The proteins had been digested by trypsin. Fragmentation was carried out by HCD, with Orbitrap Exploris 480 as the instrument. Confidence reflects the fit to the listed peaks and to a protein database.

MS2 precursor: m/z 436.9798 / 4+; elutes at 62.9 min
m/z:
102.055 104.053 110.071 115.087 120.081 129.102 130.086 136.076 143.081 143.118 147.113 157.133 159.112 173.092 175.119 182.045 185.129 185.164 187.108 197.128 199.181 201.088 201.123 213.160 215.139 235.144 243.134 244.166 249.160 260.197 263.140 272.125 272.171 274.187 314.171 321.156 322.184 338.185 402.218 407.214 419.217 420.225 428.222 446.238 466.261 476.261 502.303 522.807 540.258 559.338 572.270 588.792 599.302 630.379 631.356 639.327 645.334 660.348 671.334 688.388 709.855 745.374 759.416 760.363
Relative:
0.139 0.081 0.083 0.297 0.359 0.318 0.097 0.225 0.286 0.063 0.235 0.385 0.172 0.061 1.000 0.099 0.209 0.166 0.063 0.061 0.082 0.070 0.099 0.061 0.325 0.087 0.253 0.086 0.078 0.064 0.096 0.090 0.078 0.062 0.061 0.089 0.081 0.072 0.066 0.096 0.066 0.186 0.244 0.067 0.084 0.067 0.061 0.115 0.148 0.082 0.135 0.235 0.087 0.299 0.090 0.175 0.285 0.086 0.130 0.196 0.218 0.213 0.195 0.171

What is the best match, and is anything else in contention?
LAAAELFDRDDAGKPR
ID confidence: 99%

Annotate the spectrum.
102.055 (imm. E); 120.081 (imm. F); 157.133 (a_2); 175.119 (y_1); 185.129 (b_2); 272.125 (internal AAE); 272.171 (y_2); 314.171 (internal AEL); 322.184 (y_6^2); 588.792 (y_10^2); 645.334 (y_11^2); 709.855 (y_12^2); 745.374 (y_13^2)

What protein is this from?
Chaperonin, heat shock protein (hslO, Q1MLV8, Rhizobium johnstonii), residues 175 to 190; number of other genes with the same peptide: 11.